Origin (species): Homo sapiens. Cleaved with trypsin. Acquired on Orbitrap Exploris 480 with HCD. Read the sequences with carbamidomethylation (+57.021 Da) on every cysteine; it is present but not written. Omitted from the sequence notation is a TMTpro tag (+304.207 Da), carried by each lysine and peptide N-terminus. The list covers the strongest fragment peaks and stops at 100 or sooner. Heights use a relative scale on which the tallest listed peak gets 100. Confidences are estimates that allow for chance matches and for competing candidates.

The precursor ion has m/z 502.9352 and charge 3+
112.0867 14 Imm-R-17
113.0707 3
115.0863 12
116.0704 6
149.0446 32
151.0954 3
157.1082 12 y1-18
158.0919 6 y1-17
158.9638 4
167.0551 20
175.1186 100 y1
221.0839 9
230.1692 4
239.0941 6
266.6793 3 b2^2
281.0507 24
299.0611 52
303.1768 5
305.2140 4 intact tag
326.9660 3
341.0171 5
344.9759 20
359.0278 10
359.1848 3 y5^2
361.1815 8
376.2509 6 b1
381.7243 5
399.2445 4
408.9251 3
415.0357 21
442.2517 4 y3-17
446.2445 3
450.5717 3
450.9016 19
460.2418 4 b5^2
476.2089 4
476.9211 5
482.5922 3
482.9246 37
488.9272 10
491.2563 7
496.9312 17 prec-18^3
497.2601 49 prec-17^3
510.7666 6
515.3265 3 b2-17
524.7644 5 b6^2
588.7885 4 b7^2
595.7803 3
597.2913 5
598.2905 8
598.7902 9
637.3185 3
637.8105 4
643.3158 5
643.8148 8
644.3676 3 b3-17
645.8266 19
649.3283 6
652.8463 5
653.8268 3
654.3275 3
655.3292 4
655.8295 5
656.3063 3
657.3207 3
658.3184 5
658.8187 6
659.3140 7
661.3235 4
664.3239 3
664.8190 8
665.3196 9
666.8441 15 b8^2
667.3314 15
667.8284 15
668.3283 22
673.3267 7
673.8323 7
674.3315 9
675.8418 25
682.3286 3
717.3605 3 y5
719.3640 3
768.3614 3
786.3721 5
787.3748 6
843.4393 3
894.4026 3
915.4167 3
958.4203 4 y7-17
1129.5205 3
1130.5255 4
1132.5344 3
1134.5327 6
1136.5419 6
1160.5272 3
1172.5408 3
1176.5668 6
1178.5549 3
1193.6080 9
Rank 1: AREEEEQRR (firm)
Modifications: only the fixed ones | Formula: C54[13C]7H104N20[15N]2O22 | Calculated mass: 1505.7871 Da | Error: -2.2 ppm | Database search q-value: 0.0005 | Protein match: Nexilin (NEXN, Q0ZGT2) | Organism: Homo sapiens | Neutral mass: 1505.784 Da